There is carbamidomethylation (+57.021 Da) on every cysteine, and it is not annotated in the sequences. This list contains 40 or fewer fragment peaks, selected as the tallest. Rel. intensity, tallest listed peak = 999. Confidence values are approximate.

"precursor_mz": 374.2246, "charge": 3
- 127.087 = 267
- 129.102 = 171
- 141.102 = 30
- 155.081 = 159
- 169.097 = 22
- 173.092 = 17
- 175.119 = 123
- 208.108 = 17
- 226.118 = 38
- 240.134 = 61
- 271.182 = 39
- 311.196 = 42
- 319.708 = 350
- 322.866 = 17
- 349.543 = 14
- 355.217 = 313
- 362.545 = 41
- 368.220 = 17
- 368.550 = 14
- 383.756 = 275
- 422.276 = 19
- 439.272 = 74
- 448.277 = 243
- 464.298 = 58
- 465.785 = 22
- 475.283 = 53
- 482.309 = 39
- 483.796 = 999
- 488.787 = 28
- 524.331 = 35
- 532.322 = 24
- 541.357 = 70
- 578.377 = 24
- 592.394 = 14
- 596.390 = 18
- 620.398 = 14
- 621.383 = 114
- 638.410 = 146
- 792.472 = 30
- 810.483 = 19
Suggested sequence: GPAEKPPLRR
Match probability: 99%
Runners-up: nothing close
Formula: C49H85N17O13
Calculated monoisotopic mass: 1119.6513 Da
Mass error: +0.6 ppm
Cleavages seen: 7 of 9
Protein match: CapZ-interacting protein (RCSD1, Q6JBY9)
Protein positions: 232-241
Order not shown by the fragments: P7-R9
Fragment assignments:
127.09  a2
141.10  int. PA-CO
155.08  b2
169.10  int. PA
175.12  y1
208.11  b3-H2O
226.12  b3
271.18  y4++
311.20  y5-NH3++
319.71  y5++
322.87  y8+++
355.22  y9+++
368.22  precursor-H2O+++
368.55  precursor-NH3+++
383.76  y6++
439.27  y7-H2O++
448.28  y7++
464.30  int. PPLR
475.28  y8-NH3++
483.80  y8++
524.33  y4-NH3
532.32  y9++
541.36  y4
621.38  y5-NH3
638.41  y5

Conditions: Sample species: Homo sapiens. Acquired with HCD fragmentation.